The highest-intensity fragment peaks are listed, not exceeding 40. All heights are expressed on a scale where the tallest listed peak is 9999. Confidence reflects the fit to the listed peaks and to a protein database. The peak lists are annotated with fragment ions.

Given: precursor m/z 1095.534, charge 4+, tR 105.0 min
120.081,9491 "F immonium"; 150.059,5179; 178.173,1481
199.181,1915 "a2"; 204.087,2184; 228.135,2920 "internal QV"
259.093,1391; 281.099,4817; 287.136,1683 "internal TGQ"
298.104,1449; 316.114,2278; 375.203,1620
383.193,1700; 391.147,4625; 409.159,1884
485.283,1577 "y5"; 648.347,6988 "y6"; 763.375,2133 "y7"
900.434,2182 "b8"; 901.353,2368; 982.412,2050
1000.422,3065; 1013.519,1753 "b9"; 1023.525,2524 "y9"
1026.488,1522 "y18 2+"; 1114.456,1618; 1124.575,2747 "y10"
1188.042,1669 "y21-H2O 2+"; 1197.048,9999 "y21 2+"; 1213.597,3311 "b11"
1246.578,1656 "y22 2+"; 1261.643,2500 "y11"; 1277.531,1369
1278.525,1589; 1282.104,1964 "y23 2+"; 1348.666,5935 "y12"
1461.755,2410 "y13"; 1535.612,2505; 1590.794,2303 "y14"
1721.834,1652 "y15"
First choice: LLSENEDVLAEFATGQVAVPEDGSWMEISHTFIDYGPGVR
P(correct): 0.90
Molecular formula: C195H292N48O65S
Matched intensity: 62%
Protein: F-box only protein 2 (Fbxo2, Q80UW2)
Species: Mus musculus
Neutral mass: 4378.107 Da
Order taken from the database: L1-V8, A10-E11, F12-V17, P20-D22, G23-W25, F32-I33, G36-R40

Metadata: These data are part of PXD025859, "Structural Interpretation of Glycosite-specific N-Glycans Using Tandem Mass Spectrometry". Protease used: trypsin. Peptides were fragmented with HCD and the spectra were recorded on Orbitrap Fusion Lumos.